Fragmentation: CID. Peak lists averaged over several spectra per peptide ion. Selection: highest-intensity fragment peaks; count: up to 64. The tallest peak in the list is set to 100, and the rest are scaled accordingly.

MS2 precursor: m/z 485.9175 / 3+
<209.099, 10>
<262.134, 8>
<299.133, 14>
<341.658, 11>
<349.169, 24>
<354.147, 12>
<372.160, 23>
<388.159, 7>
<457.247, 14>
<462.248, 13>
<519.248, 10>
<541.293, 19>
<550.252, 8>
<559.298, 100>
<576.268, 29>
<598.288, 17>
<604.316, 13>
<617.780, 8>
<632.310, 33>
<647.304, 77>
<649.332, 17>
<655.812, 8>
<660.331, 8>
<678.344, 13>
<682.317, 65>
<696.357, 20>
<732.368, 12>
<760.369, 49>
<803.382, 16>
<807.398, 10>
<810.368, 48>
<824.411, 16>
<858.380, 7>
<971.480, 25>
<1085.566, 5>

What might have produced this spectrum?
{"HAYIFQHPLSDK": 0.99}

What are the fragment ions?
209.10 b2, 262.13 y2, 349.17 y3, 354.15 b3-H2O, 372.16 b3, 462.25 y4, 541.29 y5-H2O, 559.30 y5, 604.32 a5, 632.31 b5, 678.34 y6-H2O, 696.36 y6, 732.37 a6, 760.37 b6, 807.40 y7-NH3, 824.41 y7, 971.48 y8

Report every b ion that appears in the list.
b2, b3, b5 and b6.